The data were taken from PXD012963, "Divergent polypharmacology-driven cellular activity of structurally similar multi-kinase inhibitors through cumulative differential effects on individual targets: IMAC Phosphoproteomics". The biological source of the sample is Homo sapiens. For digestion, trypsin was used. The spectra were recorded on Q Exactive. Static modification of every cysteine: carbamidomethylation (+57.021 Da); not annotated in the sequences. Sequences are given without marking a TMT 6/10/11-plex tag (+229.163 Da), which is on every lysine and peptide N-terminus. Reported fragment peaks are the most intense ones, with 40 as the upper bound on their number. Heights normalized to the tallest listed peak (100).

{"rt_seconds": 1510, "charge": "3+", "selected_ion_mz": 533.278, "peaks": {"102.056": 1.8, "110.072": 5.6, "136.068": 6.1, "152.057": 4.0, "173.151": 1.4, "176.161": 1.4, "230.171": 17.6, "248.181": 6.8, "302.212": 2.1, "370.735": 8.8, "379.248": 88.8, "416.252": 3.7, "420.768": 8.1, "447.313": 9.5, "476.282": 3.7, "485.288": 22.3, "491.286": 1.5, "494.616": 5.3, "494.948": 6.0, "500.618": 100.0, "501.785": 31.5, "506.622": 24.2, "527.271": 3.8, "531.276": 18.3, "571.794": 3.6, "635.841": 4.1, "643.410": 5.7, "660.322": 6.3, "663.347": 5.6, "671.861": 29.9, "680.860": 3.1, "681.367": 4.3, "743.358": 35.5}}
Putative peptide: WDET[Phospho]PGRAK [almost certain, 99%]
Mods: phosphorylation on T4 | Calculated mass: 1596.8067 Da | Share of listed intensity explained: 69% | Bond coverage: 6 of 8 | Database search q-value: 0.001 | From protein: Splicing factor 3B subunit 1 (SF3B1, O75533) | Residues: 232-240 | Organism: Homo sapiens | Precursor neutral mass: 1596.812 Da
Assigned peaks: {"precursor-H3PO4^3": 500.618, "y5^2": 379.248, "b4-H3PO4": 743.358, "y7-H3PO4^2": 485.288, "b2": 531.276, "intact tag": 230.171, "y2": 447.313, "y5-NH3^2": 370.735, "y6-H3PO4^2": 420.768, "b3": 660.322, "y4-NH3": 643.410, "precursor-H2O^3": 527.271, "b1": 416.252, "y3^2": 302.212, "E immonium": 102.056}